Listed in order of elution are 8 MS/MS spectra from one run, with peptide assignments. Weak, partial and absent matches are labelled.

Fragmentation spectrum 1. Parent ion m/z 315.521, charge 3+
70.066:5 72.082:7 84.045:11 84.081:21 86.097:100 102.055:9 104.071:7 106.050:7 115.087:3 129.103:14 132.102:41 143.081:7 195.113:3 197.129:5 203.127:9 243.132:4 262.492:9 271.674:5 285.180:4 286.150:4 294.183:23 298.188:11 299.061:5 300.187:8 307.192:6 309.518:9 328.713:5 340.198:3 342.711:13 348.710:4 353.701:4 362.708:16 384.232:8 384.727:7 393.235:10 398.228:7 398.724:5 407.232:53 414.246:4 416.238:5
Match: not identified
Precursor neutral mass: 943.541 Da

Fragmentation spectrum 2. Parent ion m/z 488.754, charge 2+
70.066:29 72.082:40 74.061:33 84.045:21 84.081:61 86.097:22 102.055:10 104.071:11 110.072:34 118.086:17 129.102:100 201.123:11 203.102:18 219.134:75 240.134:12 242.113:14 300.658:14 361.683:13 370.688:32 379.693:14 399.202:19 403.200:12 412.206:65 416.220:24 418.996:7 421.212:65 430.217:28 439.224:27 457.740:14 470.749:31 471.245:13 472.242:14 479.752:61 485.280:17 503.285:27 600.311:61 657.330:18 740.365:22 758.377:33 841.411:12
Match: unidentified
Precursor neutral mass: 975.493 Da

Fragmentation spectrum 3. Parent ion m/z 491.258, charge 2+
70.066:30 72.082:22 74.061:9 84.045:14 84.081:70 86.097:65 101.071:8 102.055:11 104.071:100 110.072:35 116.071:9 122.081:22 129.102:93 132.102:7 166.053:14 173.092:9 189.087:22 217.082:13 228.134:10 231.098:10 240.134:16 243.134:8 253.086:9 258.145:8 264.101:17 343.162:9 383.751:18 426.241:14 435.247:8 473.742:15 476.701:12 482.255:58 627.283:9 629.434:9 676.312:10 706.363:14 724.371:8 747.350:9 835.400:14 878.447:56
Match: unassigned
Precursor neutral mass: 980.501 Da

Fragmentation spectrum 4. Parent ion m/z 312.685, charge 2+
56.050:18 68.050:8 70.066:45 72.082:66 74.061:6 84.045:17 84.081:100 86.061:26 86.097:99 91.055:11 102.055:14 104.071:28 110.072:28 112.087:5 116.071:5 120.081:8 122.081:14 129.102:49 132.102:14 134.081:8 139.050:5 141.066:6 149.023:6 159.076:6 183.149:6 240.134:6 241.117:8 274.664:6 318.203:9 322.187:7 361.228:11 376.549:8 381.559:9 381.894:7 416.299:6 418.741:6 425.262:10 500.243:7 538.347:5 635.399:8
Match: no reliable match
Precursor neutral mass: 623.355 Da

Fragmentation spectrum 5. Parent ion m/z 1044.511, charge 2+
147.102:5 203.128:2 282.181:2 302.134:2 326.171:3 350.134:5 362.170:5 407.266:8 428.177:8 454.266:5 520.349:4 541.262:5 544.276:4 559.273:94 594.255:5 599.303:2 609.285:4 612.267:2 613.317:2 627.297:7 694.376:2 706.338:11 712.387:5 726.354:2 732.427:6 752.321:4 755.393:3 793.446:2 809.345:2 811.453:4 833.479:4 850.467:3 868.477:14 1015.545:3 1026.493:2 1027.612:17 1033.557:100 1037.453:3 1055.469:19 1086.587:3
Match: no reliable match
Precursor neutral mass: 2087.007 Da

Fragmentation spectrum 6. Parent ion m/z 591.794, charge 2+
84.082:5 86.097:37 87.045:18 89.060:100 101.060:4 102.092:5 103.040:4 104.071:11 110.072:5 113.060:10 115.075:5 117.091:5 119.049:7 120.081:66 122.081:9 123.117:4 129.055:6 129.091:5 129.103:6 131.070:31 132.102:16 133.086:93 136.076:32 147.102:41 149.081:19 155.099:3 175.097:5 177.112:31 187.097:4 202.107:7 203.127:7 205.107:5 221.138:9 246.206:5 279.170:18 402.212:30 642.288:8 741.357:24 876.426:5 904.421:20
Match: HEFIDVYFI (moderate, 75%)
Precursor neutral mass: 1181.573 Da
Ions assigned: 132.10 = y1, 279.17 = y2, 642.29 = b5, 741.36 = b6, 904.42 = b7, 876.43 = a7, 86.10 = imm(L/I), 110.07 = imm(H), 120.08 = imm(F), 136.08 = imm(Y)

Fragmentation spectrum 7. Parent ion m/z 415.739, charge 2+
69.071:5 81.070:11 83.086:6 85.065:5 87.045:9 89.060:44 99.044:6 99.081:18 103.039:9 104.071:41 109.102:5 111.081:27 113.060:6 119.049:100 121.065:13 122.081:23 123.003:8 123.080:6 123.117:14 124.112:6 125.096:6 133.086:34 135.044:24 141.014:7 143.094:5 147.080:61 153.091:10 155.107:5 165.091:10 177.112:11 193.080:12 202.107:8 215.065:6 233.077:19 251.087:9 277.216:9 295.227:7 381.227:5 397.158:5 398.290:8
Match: no peptide assigned
Precursor neutral mass: 829.463 Da

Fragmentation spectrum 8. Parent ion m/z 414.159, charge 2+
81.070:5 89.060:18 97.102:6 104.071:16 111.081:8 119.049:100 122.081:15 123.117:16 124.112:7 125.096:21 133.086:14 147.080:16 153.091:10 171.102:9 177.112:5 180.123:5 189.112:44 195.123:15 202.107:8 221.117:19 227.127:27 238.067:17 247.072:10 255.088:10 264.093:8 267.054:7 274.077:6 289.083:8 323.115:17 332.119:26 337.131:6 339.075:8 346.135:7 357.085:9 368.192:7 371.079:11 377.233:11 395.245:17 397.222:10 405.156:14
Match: not identified
Precursor neutral mass: 826.303 Da

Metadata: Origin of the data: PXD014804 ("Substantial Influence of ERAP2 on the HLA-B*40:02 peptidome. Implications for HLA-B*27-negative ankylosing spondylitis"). The origin of the sample is Homo sapiens. The sample: strain: HMy2.C1R transfected with HLA-B*40:02; material: B lymphoblastoid cells; extract: HLA class I-bound peptides (W6/32 immunoaffinity, acid elution). The peptides were analyzed without enzymatic digestion. For these measurements the instrument was Q Exactive and fragmentation was done by HCD.